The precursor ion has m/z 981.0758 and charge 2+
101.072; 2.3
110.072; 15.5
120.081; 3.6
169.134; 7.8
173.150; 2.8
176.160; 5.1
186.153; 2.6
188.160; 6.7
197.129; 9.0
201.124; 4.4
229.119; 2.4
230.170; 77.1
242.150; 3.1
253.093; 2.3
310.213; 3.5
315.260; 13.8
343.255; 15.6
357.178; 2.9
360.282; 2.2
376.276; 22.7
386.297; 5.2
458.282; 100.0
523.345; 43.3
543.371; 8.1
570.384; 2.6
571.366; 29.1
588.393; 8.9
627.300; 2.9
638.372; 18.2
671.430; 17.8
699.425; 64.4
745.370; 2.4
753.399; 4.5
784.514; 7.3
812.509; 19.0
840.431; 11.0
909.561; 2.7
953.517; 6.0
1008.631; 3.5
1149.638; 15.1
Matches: {"(+229.16)-LDIQLPVISDDFK(+229.16)": 0.99}
Modifications: a TMT 6/10/11-plex tag on the N-terminus and a TMT 6/10/11-plex tag on K13
Elemental formula: C85[13C]8H151N17[15N]2O26
Calculated monoisotopic mass: 1960.1287 Da
Mass error: +4.3 ppm
Matched intensity: 90%
Backbone bonds with an ion: 12 of 12
Taxon: Mus musculus
Precursor neutral mass: 1960.137 Da
Order not fixed by the main ion series: none
Fragment assignments:
- 458.282: b2
- 230.170: tag ion
- 699.425: b4
- 523.345: y2
- 571.366: b3
- 376.276: y1
- 812.509: b5
- 638.372: y3
- 671.430: a4
- 343.255: b1
- 1149.638: y8
- 315.260: a1
- 840.431: y5
- 197.129: int(PV)
- 543.371: a3
- 169.134: int(PV-CO)
- 784.514: a5
- 953.517: y6
- 753.399: y4
- 201.124: int(IS)
- 120.081: imm F
- 310.213: int(LPV)
- 1008.631: b7
- 242.150: int(IQ)
- 627.300: int(PVISDD)
- 357.178: int(DIQ)
- 909.561: b6
- 229.119: int(DI)
- 101.072: imm Q

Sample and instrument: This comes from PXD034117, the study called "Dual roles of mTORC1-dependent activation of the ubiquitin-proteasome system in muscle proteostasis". This sample is of Mus musculus origin. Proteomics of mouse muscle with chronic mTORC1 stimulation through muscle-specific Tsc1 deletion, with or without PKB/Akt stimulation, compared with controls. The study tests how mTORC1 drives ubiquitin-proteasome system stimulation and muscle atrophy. Experimental condition: material: skeletal muscle. Protein digestion was performed with trypsin. For these measurements the instrument was Q Exactive HF.